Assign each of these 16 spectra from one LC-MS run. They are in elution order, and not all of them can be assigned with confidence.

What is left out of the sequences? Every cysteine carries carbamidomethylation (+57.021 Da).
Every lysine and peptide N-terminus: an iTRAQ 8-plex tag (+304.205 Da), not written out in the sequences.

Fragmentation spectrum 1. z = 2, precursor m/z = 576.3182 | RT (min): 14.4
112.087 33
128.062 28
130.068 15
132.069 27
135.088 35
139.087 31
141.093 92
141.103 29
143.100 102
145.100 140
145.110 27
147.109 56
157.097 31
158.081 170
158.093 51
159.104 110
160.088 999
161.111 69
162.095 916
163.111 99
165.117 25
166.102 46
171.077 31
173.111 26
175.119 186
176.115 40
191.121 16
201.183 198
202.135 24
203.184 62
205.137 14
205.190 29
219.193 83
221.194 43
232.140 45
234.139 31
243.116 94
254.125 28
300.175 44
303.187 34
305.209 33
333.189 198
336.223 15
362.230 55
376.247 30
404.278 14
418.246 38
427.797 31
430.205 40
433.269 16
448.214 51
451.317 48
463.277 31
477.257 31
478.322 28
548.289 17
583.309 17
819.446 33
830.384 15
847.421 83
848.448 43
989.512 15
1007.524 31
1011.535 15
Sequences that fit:
1. GTLQDGTR, 90%
Mods: only the fixed ones | Error: -2.7 ppm | Bond coverage: 5 of 7 | Neutral mass: 1150.622 Da
Fragment matches: y3+ = 333.19, y1+ = 175.12, b1+ = 362.23, y1-NH3+ = 158.09, y4+ = 448.21, y4-H2O+ = 430.21, cleaved tag = 305.21, imm. R-NH3 = 112.09, b5+ = 819.45, b2+ = 463.28

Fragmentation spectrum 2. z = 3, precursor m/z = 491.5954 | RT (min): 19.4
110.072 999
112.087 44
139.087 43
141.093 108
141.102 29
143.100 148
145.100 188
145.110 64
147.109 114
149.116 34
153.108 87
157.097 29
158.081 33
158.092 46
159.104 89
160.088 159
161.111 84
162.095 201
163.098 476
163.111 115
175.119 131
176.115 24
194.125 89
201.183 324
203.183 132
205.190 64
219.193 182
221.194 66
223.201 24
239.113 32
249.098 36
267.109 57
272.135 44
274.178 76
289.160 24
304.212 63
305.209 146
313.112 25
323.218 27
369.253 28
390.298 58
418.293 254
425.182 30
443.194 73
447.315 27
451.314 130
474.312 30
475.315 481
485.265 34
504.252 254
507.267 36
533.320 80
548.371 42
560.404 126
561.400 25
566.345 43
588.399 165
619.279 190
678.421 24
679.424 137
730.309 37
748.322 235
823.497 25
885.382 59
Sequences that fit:
1. LGIHEDSQNR, 99%
Mods: only the fixed ones | Error: -2.9 ppm | Bond coverage: 8 of 9 | Neutral mass: 1471.764 Da
Fragment matches: imm. H = 110.07, b2+ = 475.32, b1+ = 418.29, y4+ = 504.25, y6+ = 748.32, y5+ = 619.28, b3+ = 588.40, y1+ = 175.12, a3+ = 560.40, y7++ = 443.19, y7+ = 885.38, a1+ = 390.30, internal HE = 267.11, y1-NH3+ = 158.09, y2-NH3+ = 272.14, imm. R-NH3 = 112.09, y6-H2O+ = 730.31, internal HE-H2O = 249.10, b6++ = 485.27, internal HE-CO = 239.11, a2+ = 447.32, y2+ = 289.16

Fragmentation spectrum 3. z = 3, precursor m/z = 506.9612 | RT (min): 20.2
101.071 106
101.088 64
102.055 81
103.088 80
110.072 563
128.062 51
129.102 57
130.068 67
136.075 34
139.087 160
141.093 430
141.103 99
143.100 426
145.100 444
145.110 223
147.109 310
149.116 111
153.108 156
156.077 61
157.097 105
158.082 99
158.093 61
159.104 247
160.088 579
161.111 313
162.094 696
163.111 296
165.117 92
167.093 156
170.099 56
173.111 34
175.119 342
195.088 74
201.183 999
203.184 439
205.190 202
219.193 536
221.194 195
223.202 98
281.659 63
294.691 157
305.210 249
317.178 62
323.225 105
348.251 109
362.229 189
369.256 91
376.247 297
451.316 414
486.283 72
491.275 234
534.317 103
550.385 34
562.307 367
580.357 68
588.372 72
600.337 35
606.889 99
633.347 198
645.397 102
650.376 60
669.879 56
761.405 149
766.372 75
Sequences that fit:
1. GEAAQLGHK, 90%
Mods: only the fixed ones | Error: -10.4 ppm | Bond coverage: 8 of 8 | Neutral mass: 1517.862 Da
Fragment matches: imm. H = 110.07, y1+ = 451.32, b3+ = 562.31, cleaved tag = 305.21, b2+ = 491.28, b4+ = 633.35, b1+ = 362.23, y2++ = 294.69, b5+ = 761.41, imm. Q = 101.07, a3+ = 534.32, y3+ = 645.40, imm. E = 102.06, y2+ = 588.37

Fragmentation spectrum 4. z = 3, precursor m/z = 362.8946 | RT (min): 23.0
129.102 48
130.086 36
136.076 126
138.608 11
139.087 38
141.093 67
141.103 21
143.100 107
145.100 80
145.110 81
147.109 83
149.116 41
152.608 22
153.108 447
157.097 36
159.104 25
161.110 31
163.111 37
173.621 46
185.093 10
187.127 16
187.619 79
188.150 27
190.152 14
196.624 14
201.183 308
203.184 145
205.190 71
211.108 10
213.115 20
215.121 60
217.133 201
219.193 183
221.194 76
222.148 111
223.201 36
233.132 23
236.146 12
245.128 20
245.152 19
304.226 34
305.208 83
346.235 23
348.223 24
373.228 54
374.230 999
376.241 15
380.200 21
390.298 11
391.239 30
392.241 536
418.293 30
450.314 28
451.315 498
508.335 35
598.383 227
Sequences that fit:
1. SPAVRPR, 70%
2. another sequence or form, 30%
Neutral mass: 1085.662 Da
Fragment matches: b1+ = 392.24, y5+ = 598.38, y6++ = 348.22

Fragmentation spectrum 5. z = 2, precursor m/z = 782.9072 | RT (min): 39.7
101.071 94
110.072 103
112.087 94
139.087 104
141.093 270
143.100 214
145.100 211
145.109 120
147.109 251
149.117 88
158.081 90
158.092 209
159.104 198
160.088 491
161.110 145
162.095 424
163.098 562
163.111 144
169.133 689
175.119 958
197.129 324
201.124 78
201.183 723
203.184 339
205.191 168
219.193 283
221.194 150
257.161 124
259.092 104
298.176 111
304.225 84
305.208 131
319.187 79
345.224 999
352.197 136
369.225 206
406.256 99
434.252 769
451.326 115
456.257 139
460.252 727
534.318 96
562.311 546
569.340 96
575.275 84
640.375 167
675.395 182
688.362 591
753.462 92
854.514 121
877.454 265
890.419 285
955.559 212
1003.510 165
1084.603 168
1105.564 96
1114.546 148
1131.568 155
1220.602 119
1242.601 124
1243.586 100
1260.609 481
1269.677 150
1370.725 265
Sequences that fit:
1. EQISDIDDAVR, 99%
Mods: only the fixed ones | Error: -3.1 ppm | Bond coverage: 8 of 10 | Neutral mass: 1563.800 Da
Fragment matches: y3+ = 345.22, y1+ = 175.12, b1+ = 434.25, y4+ = 460.25, y6+ = 688.36, b2+ = 562.31, y8+ = 890.42, b5+ = 877.45, y1-NH3+ = 158.09, b3+ = 675.40, y9+ = 1003.51, y10+ = 1131.57, y10-NH3+ = 1114.55, y2-NH3+ = 257.16, b8+ = 1220.60, a1+ = 406.26, b7+ = 1105.56, a2+ = 534.32, imm. Q = 101.07, imm. R-NH3 = 112.09, y5+ = 575.28, internal IS = 201.12

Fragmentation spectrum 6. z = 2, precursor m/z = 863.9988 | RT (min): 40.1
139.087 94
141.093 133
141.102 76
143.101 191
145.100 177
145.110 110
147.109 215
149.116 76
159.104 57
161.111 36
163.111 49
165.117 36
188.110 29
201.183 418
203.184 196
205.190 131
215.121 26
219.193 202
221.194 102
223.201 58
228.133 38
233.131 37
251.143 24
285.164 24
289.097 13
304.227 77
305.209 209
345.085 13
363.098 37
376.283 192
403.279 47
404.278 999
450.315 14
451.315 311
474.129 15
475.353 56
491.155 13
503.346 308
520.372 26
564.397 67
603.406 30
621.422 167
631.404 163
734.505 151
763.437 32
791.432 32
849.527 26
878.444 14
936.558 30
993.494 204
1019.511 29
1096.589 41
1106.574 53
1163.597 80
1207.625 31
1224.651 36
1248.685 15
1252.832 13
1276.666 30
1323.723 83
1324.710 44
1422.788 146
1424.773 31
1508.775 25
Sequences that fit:
1. VVQCSDLGLK, 99%
Mods: only the fixed ones | Error: -4.5 ppm | Bond coverage: 9 of 9 | Neutral mass: 1725.983 Da
Fragment matches: b1+ = 404.28, y1+ = 451.32, b2+ = 503.35, cleaved tag = 305.21, b6+ = 993.49, a1+ = 376.28, y3+ = 621.42, b3+ = 631.40, y4+ = 734.51, y9+ = 1323.72, b8+ = 1163.60, y2+ = 564.40, a2+ = 475.35, b7+ = 1106.57, y7+ = 1096.59, internal VQ = 228.13, y8+ = 1224.65, b4+ = 791.43, a4+ = 763.44, y8-NH3+ = 1207.63, a3+ = 603.41, b9+ = 1276.67, y6+ = 936.56, y5+ = 849.53, a9+ = 1248.69, internal QC = 289.10, internal QCSD = 491.16

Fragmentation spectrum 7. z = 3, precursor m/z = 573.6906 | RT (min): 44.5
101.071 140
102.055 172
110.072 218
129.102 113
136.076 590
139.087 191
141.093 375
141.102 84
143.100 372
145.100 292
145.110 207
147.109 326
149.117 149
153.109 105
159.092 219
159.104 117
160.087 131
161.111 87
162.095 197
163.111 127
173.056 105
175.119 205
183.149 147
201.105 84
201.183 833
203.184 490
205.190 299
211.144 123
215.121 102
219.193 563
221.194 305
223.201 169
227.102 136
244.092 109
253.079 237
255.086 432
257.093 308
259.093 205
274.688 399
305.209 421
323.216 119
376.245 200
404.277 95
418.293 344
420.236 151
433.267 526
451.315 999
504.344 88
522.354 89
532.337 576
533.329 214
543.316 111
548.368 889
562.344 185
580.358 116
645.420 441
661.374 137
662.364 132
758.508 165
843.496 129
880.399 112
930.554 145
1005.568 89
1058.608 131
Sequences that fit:
1. QVLLGDQIPK, 99%
Mods: only the fixed ones | Error: -3.0 ppm | Bond coverage: 8 of 9 | Neutral mass: 1718.050 Da
Fragment matches: y1+ = 451.32, y2+ = 548.37, b2+ = 532.34, b1+ = 433.27, b3+ = 645.42, cleaved tag = 305.21, y2++ = 274.69, b4+ = 758.51, b6+ = 930.55, imm. Q = 101.07, b7+ = 1058.61, a2+ = 504.34

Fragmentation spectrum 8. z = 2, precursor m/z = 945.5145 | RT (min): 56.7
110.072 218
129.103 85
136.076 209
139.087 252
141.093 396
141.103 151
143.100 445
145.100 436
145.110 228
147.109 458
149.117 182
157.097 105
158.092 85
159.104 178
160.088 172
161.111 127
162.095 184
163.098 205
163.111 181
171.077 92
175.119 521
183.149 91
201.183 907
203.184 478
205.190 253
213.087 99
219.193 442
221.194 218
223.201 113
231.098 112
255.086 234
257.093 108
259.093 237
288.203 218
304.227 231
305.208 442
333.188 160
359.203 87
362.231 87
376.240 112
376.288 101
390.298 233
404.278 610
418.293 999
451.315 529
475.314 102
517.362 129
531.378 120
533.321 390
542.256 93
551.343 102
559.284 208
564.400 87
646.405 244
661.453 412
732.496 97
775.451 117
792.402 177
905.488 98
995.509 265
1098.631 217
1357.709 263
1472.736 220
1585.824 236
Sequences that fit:
1. LDSGDLLQQAQEIR, 90%
Mods: only the fixed ones | Error: -0.9 ppm | Bond coverage: 6 of 13 | Neutral mass: 1889.014 Da
Fragment matches: b1+ = 418.29, y1+ = 175.12, b2+ = 533.32, y12+ = 1357.71, a1+ = 390.30, y13+ = 1472.74, y2+ = 288.20, y9+ = 1098.63, b5+ = 792.40, b6+ = 905.49, y1-NH3+ = 158.09

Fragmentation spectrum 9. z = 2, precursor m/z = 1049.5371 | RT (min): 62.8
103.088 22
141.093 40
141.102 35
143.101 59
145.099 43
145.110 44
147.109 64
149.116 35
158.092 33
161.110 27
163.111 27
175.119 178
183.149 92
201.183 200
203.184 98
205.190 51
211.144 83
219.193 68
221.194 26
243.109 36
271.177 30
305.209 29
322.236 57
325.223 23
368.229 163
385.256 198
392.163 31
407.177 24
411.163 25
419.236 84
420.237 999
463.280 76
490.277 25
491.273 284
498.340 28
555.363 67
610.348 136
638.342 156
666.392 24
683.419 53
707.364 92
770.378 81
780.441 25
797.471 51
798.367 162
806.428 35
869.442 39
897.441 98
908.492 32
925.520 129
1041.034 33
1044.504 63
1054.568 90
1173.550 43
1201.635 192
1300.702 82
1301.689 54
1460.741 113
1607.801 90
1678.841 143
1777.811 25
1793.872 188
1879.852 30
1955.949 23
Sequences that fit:
1. DAFCVFEQNQGLPLR, 99%
Mods: only the fixed ones | Error: -1.1 ppm | Bond coverage: 13 of 14 | Neutral mass: 2097.060 Da
Fragment matches: b1+ = 420.24, b2+ = 491.27, y3+ = 385.26, y10+ = 1201.64, b13-NH3+ = 1793.87, y1+ = 175.12, y3-NH3+ = 368.23, b4+ = 798.37, b3+ = 638.34, y14+ = 1678.84, a3+ = 610.35, y8+ = 925.52, y12+ = 1460.74, b5+ = 897.44, internal LP-CO = 183.15, y13+ = 1607.80, y9+ = 1054.57, internal LP = 211.14, y11+ = 1300.70, a4+ = 770.38, a2+ = 463.28, y5+ = 555.36, b6+ = 1044.50, y6+ = 683.42, y7+ = 797.47, b7+ = 1173.55, internal QN = 243.11, parent-NH3++ = 1041.03, y1-NH3+ = 158.09, y8-NH3+ = 908.49, y2-NH3+ = 271.18, y4+ = 498.34, y7-NH3+ = 780.44, internal FCV = 407.18, y6-NH3+ = 666.39

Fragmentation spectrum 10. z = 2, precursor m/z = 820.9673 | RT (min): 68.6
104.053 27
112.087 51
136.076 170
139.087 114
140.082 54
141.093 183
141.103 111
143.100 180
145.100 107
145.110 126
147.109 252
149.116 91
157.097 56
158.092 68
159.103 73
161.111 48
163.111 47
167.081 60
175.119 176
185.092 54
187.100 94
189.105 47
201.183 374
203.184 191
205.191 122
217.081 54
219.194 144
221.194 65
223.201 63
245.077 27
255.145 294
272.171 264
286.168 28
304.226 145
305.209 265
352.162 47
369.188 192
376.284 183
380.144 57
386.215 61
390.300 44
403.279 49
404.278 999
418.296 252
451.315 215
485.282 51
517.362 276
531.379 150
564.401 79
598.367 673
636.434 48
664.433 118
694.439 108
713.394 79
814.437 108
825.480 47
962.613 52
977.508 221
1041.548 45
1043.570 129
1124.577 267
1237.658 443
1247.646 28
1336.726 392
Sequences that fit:
1. VLFYTDLVNPR, 99%
Mods: only the fixed ones | Error: -2.4 ppm | Bond coverage: 10 of 10 | Neutral mass: 1639.920 Da
Fragment matches: b1+ = 404.28, y5+ = 598.37, y10+ = 1237.66, y2-NH3+ = 255.15, b2+ = 517.36, y9+ = 1124.58, y2+ = 272.17, y8+ = 977.51, y3-NH3+ = 369.19, a1+ = 376.28, y1+ = 175.12, imm. Y = 136.08, b6+ = 1043.57, b3+ = 664.43, y7+ = 814.44, y6+ = 713.39, y1-NH3+ = 158.09, y3+ = 386.22, internal YTD = 380.14, internal TD = 217.08, imm. R-NH3 = 112.09, y4+ = 485.28, a3+ = 636.43

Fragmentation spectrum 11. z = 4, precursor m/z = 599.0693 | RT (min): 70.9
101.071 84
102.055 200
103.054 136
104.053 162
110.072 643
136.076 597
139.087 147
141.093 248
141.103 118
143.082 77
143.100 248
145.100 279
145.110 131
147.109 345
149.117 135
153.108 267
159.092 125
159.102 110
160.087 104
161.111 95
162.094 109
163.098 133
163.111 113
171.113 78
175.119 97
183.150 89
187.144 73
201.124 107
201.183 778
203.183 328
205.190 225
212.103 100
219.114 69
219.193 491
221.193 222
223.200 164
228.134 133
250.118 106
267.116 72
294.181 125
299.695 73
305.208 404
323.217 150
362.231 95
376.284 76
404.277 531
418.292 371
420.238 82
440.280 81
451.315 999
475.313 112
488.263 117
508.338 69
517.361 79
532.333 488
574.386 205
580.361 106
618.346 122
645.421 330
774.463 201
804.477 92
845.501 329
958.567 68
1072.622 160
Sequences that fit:
1. LNLEAINYMAADGDFK, 99%
Mods: only the fixed ones | Error: -3.2 ppm | Bond coverage: 9 of 15 | Neutral mass: 2392.248 Da
Fragment matches: y1+ = 451.32, imm. Y = 136.08, b2+ = 532.33, cleaved tag = 305.21, b1+ = 418.29, b3+ = 645.42, b5+ = 845.50, b4+ = 774.46, imm. E = 102.06, imm. M = 104.05, b7+ = 1072.62, y2++ = 299.70, b6+ = 958.57

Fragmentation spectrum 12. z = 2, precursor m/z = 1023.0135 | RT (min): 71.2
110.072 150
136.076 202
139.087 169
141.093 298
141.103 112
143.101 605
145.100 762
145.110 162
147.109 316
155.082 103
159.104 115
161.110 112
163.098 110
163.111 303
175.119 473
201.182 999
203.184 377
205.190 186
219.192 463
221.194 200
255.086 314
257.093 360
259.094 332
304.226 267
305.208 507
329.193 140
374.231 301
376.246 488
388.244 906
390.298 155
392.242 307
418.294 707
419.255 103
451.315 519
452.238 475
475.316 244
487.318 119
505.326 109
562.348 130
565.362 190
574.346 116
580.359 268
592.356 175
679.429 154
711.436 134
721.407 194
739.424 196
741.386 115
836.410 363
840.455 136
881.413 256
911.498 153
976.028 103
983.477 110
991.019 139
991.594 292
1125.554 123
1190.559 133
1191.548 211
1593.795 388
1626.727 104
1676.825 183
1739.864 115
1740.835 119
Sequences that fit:
1. M(+15.99)PCTEDYLSLILNR, 60%
2. another sequence or form, 40%
Neutral mass: 2044.012 Da
Fragment matches: y1+ = 175.12, y13+ = 1593.80, y8+ = 991.59, imm. Y = 136.08, parent-CH4SO++ = 991.02

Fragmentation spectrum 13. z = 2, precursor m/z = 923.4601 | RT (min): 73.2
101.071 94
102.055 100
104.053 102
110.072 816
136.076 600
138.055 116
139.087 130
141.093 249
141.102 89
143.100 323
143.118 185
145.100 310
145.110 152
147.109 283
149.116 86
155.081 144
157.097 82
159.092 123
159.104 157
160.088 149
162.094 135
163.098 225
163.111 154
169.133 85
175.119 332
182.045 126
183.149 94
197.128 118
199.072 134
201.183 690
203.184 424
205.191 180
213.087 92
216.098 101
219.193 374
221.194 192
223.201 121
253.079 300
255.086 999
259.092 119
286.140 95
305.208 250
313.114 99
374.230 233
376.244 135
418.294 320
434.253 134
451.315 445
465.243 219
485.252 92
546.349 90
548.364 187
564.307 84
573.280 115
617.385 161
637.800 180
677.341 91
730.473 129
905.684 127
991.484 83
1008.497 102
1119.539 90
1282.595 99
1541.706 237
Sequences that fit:
1. CVYTYIQEFYR, 90%
Mods: only the fixed ones | Error: -1.0 ppm | Bond coverage: 6 of 10 | Neutral mass: 1844.906 Da
Fragment matches: imm. Y = 136.08, y1+ = 175.12, b1+ = 465.24, imm. E = 102.06, y9+ = 1282.60, imm. Q = 101.07, y3+ = 485.25, y8+ = 1119.54, b2+ = 564.31, b5+ = 991.48

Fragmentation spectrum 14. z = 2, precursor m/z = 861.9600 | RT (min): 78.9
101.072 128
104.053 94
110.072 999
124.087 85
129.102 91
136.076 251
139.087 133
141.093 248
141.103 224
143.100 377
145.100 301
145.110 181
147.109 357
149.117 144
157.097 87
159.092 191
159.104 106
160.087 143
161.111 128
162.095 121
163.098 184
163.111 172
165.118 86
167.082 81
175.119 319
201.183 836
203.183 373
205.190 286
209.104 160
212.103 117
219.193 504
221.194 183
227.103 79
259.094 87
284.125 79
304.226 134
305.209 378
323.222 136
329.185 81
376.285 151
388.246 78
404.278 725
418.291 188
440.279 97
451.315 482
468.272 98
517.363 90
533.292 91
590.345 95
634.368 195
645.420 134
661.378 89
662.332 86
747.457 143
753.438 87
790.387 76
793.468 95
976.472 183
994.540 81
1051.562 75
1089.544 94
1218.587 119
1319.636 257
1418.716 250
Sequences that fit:
1. VTEIWQEVMQR, 99%
Mods: only the fixed ones | Error: -1.3 ppm | Bond coverage: 8 of 10 | Neutral mass: 1721.905 Da
Fragment matches: b1+ = 404.28, y1+ = 175.12, y10+ = 1319.64, b3+ = 634.37, imm. W = 159.09, y7+ = 976.47, a1+ = 376.29, b4+ = 747.46, imm. Q = 101.07, y9+ = 1218.59, imm. M = 104.05, y8+ = 1089.54, y4+ = 533.29, y5+ = 662.33, y6+ = 790.39

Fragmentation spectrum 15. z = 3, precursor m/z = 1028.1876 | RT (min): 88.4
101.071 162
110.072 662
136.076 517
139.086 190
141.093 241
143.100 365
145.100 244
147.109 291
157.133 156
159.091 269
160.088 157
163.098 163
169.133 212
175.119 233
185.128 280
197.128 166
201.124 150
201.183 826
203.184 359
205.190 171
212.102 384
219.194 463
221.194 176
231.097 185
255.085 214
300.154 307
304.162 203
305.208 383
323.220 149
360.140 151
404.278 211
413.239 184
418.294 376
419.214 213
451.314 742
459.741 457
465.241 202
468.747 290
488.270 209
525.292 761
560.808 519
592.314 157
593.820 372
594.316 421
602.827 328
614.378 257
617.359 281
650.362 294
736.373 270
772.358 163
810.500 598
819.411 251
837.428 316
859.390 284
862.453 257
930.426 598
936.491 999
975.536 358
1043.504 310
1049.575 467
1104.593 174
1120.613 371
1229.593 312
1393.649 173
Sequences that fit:
1. STQDTVIALDALSAYWIASHTTEER, 99%
Mods: only the fixed ones | Error: -4.9 ppm | Bond coverage: 12 of 24 | Neutral mass: 3081.541 Da
Fragment matches: b6+ = 936.49, imm. H = 110.07, y8+ = 930.43, imm. Y = 136.08, b7+ = 1049.58, b8+ = 1120.61, b5+ = 837.43, y10+ = 1229.59, y9+ = 1043.50, internal ALD = 300.15, y7+ = 859.39, b4+ = 736.37, imm. W = 159.09, b5-H2O+ = 819.41, y1+ = 175.12, y2+ = 304.16, internal IALD = 413.24, y6+ = 772.36, imm. Q = 101.07, internal TEE = 360.14

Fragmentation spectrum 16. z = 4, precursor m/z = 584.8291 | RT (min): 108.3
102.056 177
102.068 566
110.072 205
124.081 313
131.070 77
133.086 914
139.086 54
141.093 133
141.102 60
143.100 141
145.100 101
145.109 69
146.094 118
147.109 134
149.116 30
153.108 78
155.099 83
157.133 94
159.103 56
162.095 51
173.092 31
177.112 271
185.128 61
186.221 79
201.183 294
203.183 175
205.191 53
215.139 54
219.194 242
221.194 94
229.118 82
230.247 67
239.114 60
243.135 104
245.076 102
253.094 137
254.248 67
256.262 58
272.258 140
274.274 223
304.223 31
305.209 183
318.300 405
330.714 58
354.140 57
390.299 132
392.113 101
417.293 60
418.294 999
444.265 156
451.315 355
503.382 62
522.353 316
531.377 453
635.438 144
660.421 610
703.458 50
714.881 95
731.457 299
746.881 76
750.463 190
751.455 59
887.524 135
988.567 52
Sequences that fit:
1. LLEALDEM(+15.99)LTHDIAK, 99%
Mods: oxidation on M8 | Error: -2.0 ppm | Bond coverage: 11 of 14 | Neutral mass: 2335.287 Da
Fragment matches: b1+ = 418.29, b3+ = 660.42, b2+ = 531.38, y1+ = 451.32, y2+ = 522.35, b4+ = 731.46, imm. H = 110.07, y4+ = 750.46, cleaved tag = 305.21, imm. E = 102.06, y5++ = 444.27, y3+ = 635.44, y5+ = 887.52, a1+ = 390.30, internal DEM(+15.99) = 392.11, y10-CH4SO++ = 714.88, y10++ = 746.88, a2+ = 503.38, internal THD = 354.14, y6+ = 988.57, a4+ = 703.46

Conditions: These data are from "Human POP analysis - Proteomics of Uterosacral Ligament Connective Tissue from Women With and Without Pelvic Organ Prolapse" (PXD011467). Sampled organism(s): Homo sapiens. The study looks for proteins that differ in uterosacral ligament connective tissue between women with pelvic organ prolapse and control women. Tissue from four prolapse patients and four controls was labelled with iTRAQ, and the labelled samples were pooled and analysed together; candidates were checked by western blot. Experimental condition: material: uterosacral ligament connective tissue. enzyme=trypsin. Acquisition instrument: Q Exactive.